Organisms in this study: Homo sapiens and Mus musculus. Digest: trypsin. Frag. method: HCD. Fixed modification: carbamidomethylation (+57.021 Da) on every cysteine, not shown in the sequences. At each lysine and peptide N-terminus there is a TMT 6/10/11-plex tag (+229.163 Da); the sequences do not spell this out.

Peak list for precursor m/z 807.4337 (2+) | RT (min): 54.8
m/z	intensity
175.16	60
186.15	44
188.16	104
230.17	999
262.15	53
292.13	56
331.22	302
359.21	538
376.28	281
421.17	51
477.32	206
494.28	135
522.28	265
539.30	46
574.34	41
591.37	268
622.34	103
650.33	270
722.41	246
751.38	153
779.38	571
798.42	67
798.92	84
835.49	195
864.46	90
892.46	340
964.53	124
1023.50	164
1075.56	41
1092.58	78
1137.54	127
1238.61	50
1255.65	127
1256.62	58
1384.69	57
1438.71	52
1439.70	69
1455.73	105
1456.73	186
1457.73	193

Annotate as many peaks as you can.
376.28,y1+ +K
477.32,y2+ +T
591.37,y3+ +N
722.41,y4+ +M
835.49,y5+ +L
964.53,y6+ +E
1255.65,y8+ +YQ
359.21,b1+ +E
522.28,b2+ +Y
650.33,b3+ +Q
779.38,b4+ +E
892.46,b5+ +L
1023.50,b6+ +M
1137.54,b7+ +N
574.34,y3-NH3+
1075.56,y7-NH3+
331.22,a1+
494.28,a2+
622.34,a3+
751.38,a4+
864.46,a5+
798.42,precursor-H2O++
798.92,precursor-NH3++
292.13,internal YQ
421.17,internal YQE
230.17,cleaved tag

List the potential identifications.
EYQELMNTK
Confidence: 0.99

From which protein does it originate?
Keratin, type II cytoskeletal 5 (KRT5, P13647, Homo sapiens), residues 452 to 460; it is shared, with other genes numbering 1.